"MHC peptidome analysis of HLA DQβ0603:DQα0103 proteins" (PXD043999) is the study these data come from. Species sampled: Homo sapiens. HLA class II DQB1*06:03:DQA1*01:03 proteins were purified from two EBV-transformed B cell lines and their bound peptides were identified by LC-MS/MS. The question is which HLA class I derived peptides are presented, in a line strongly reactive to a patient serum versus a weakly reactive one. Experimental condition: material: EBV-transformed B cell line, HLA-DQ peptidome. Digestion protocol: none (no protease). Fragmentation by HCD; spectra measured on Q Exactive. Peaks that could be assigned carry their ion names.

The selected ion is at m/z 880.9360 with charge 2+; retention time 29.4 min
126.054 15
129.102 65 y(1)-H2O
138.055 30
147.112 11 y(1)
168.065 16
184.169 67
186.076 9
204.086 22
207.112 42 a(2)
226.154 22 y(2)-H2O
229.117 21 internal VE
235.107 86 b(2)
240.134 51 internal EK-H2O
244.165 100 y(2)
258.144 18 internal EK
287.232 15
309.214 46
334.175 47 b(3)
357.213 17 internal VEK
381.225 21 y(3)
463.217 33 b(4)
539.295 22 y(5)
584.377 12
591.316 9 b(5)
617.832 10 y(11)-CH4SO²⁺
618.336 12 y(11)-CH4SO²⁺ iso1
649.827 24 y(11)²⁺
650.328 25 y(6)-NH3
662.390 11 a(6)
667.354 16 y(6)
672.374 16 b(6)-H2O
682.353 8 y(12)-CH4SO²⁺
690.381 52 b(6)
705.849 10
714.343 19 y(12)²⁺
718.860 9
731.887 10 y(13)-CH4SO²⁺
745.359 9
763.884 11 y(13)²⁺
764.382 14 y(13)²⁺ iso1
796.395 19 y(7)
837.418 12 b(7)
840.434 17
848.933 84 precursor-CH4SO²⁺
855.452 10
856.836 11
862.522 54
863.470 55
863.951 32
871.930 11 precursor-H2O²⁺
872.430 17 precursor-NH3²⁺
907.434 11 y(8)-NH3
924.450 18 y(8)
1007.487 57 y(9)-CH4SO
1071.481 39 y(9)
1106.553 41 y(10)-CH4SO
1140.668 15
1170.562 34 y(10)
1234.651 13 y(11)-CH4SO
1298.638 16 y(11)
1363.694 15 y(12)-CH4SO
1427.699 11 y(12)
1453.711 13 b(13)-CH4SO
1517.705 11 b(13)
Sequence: SFVEKVM(+15.99)QEQGTHPK 0.99
Elemental formula: C76H121N21O25S
Calculated monoisotopic mass: 1759.8563 Da
Precursor error: +0.6 ppm
Share of listed intensity explained: 73%
Taxon: Homo sapiens
Measured neutral mass: 1759.857 Da